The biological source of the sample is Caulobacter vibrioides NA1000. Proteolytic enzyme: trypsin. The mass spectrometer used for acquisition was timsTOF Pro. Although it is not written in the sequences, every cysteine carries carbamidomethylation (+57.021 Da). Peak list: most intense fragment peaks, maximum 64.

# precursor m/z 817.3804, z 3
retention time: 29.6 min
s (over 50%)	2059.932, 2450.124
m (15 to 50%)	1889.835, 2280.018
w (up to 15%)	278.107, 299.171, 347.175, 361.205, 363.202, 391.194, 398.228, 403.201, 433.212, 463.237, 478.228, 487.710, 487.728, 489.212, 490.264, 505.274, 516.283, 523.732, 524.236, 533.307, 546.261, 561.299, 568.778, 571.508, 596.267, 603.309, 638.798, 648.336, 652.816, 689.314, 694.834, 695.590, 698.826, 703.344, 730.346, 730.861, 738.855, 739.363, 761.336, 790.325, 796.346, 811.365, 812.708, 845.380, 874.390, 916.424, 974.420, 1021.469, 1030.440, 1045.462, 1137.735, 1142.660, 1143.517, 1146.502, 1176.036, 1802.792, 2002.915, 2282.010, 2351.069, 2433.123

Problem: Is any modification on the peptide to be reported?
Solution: The answer is no.

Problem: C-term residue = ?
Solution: Arginine, R.

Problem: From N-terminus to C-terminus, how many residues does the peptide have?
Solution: Length: 25 residues.

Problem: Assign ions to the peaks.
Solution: 546.261 is y6, 790.325 is y8, 974.420 is y10, 487.710 is y10++, 1045.462 is y11, 1146.502 is y12, 698.826 is y14++, 1802.792 is y18, 1889.835 is y19, 2002.915 is y20, 2059.932 is y21, 2280.018 is y23, 2351.069 is y24, 1176.036 is y24++, 391.194 is b4, 561.299 is b6, 648.336 is b7, 596.267 is b12++, 652.816 is b13++, 703.344 is b14++, 738.855 is b15++, 1021.469 is y21-H2O++, 363.202 is a4, 533.307 is a6, 811.365 is precursor-H2O+++, 2450.124 is precursor, 739.363 is b15++ 13C

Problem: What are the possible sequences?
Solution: {"VAGYGLSGDAYHITAPSEDGEGGAR": 0.99}

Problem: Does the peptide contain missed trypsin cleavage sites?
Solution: Count: 0.

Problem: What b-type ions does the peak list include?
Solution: b4, b6, b7, b12, b13, b14 and b15.

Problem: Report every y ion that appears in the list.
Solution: y6, y8, y10, y11, y12, y14, y18, y19, y20, y21, y23 and y24.